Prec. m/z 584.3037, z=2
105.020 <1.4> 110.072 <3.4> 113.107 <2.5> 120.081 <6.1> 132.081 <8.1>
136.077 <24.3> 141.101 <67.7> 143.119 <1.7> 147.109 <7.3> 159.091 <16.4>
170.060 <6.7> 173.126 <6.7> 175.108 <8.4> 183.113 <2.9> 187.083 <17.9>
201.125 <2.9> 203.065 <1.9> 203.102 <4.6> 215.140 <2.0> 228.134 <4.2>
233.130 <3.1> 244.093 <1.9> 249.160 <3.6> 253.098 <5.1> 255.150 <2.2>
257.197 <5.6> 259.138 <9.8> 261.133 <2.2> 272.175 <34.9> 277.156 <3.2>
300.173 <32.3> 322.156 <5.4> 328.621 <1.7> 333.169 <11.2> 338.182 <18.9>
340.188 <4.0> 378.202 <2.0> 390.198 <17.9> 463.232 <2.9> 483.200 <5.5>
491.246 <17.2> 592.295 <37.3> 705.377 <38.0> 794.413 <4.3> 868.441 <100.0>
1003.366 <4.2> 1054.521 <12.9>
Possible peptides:
1. LWYLTTGGEK: confident
Mods: none | Molecular formula: C55H82N12O16 | Theoretical neutral mass: 1166.5972 Da | Precursor mass error: -3.7 ppm | Explained intensity: 62% | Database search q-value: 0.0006 | Observed mass: 1166.593 Da | Residues the ladder does not order: G7-K10
Identified fragments: imm. Y (136.077) | imm. W (159.091) | int(TT-CO) (175.108) | int(TT) (203.102) | int(LT) (215.140) | int(GGE) (244.093) | int(YL-CO) (249.160) | a2+ (272.175) | int(YL) (277.156) | b2+ (300.173) | int(YLT) (378.202) | y4+ (390.198) | b3+ (463.232) | y5+ (491.246) | y6+ (592.295) | y7+ (705.377) | y8+ (868.441) | y9+ (1054.521)

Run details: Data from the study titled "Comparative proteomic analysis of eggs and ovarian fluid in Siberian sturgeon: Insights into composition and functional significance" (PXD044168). The sample under study is from Acipenser baerii. The digest was prepared with trypsin. What were the spectra measured on? Orbitrap Exploris 480.